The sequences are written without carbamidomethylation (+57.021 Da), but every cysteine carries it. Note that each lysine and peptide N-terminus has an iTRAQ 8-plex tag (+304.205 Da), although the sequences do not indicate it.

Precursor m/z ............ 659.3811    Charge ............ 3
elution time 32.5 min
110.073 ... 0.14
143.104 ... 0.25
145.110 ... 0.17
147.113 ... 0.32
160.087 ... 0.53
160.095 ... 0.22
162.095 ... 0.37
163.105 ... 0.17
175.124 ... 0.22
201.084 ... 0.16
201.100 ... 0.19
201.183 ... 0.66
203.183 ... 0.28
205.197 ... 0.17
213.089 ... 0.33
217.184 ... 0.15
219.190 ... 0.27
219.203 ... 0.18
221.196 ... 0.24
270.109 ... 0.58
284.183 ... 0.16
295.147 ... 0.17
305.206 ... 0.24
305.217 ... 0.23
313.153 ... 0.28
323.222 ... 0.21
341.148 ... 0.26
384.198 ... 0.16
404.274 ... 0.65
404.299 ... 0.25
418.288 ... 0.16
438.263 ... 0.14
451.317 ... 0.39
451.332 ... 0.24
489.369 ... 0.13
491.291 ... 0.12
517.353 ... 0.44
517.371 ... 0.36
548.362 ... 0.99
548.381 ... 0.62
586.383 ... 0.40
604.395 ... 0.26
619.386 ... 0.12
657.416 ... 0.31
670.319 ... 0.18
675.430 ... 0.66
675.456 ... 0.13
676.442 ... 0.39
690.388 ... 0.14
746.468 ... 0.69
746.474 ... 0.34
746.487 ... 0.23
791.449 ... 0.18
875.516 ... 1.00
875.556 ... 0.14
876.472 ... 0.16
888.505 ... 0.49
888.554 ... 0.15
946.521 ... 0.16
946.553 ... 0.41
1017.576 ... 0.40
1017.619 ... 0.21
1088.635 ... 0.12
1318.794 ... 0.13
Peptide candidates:
* VLSAAEAAAPDGAPK (confidence 99%)
PTMs: only the fixed ones; Chemical formula: C73[13C]14H146N22[15N]2O27; Theoretical neutral mass: 1975.1200 Da; Precursor mass error: +0.8 ppm; Cleavages seen: 13 of 14; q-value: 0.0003; Protein: N-alpha-acetyltransferase 30 (Naa30, B7ZWG0); Protein positions: 105-119; Taxon: Mus musculus; Residues whose order the peaks leave open: G12-A13
Labelled peaks: {"875.52": "b6", "548.36": "y2", "675.43": "b4", "404.27": "b1", "270.11": "int PDG", "888.51": "y6", "946.55": "b7", "1017.58": "b8", "586.38": "b3-H2O", "676.44": "y4", "451.32": "y1", "517.37": "b2", "746.47": "b5", "657.42": "b4-H2O", "604.40": "b3", "791.45": "y5", "489.37": "a2", "1088.64": "b9"}

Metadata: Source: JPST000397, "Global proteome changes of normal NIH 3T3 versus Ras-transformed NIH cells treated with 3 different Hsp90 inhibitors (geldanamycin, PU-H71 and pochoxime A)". The sample was obtained from Mus musculus. Experimental condition: material: cultured fibroblast cells; time: 24 h treatment; medium: DMEM with 10% fetal bovine serum; mixed in run: normal NIH-3T3 and Ras-transformed NIH-3T3 cells treated with vehicle (DMSO), geldanamycin, PU-H71 or pochoxime A. The sample was digested using trypsin. Instrument = TripleTOF 5600.